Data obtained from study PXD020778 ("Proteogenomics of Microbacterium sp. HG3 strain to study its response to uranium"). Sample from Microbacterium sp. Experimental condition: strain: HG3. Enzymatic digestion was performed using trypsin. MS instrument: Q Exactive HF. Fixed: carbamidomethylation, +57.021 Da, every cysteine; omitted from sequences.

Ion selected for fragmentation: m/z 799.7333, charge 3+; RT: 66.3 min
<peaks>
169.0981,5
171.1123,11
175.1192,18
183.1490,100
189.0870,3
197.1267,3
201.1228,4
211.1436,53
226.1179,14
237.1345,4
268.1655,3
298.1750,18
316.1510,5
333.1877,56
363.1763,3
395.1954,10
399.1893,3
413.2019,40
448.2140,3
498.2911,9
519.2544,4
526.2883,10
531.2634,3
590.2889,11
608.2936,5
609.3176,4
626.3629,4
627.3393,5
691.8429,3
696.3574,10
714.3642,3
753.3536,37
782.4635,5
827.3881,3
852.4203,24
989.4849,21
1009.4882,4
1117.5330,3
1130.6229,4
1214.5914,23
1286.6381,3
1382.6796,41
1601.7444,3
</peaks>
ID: AVPLSDLTSMPAPQHVYAADGTR
ID confidence: firm, 99%
Modifications: none; Formula: C104H165N29O34S; Precursor mass error: -0.6 ppm; Explained intensity: 87%; Bond coverage: 13 of 22; Neutral mass: 2396.178 Da; Order taken from the database: A1-V2, L4-M10, P11-A12, G21-T22
Peaks accounted for: y(1) at 175.1192 | y(3) at 333.1877 | y(4) at 448.2140 | y(5) at 519.2544 | y(6) at 590.2889 | y(7) at 753.3536 | y(8) at 852.4203 | y(9) at 989.4849 | y(10) at 1117.5330 | y(11) at 1214.5914 | y(13) at 1382.6796 | y(13)++ at 691.8429 | b(2) at 171.1123 | b(3) at 268.1655 | int PA at 169.0981 | int PL-CO at 183.1490 | int TS at 189.0870 | int VP at 197.1267 | int LS at 201.1228 | int PL at 211.1436 | int PQ at 226.1179 | int HV at 237.1345 | int PLS at 298.1750 | int LSD at 316.1510 | int PQH at 363.1763 | int PLSD at 413.2019 | int PLSDL at 526.2883 | int PAPQH at 531.2634